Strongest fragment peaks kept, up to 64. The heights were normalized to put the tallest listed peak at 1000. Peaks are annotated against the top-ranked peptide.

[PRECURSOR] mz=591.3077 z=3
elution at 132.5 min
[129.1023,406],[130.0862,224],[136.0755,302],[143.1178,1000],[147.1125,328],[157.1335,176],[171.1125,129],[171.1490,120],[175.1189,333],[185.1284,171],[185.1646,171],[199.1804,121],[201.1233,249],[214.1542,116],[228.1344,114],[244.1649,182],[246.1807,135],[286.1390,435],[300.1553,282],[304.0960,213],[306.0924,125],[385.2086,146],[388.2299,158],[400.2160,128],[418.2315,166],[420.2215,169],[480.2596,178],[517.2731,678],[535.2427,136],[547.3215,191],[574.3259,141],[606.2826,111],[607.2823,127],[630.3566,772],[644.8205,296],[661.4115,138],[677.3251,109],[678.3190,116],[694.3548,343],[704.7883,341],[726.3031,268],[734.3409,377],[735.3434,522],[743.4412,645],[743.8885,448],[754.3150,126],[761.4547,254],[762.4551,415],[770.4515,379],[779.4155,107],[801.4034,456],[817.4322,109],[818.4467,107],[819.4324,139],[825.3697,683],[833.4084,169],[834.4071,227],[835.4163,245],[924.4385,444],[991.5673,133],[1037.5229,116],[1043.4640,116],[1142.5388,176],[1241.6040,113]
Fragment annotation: 147.11 y1 +K, 246.18 y2 +V, 480.26 y8 2+, 644.82 y11 2+ +VDD, 694.35 y12 2+ +V, 743.89 y13 2+ +V, 801.40 y14 2+ +D, 171.11 b1 +(cam)-I, 286.14 b2 +D, 385.21 b3 +V, 129.10 y1-H2O, 130.09 y1-NH3, 143.12 a1
Putative peptide: (cam)-IDVVVDDERVDDVVK, fairly high, 85%; else something unlisted, very low, 15%
Chemical formula: C75H126N20O29
Monoisotopic mass: 1770.9000 Da
Precursor error: +0.7 ppm
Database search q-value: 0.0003
Measured neutral mass: 1770.901 Da
Residues whose order the peaks leave open: V5-D7, E8-V13

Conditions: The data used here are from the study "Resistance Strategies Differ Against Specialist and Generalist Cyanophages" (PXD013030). The sample: organism: Synechococcus; treatment: cyanophage infection. Peptides were produced with trypsin as the protease. Acquisition details: instrument Q Exactive, fragmentation HCD.